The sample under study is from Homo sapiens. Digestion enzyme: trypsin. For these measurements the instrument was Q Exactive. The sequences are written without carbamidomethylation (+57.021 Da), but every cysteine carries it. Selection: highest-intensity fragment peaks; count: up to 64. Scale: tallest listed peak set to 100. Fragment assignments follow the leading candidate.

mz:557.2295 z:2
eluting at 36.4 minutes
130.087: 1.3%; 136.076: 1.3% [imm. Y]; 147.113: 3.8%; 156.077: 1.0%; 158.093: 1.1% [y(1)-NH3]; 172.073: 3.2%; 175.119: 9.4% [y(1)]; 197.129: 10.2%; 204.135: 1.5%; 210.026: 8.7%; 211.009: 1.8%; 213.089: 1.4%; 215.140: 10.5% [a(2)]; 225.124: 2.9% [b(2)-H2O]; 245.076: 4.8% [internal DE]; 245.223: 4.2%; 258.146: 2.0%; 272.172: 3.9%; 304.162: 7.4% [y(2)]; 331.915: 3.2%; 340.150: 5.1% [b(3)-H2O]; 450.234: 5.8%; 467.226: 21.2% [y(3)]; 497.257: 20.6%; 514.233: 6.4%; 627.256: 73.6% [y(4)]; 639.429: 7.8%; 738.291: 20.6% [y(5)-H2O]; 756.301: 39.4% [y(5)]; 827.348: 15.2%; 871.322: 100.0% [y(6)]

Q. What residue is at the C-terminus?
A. It is arginine (R).

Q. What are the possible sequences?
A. ELDECYER
Match probability: 99%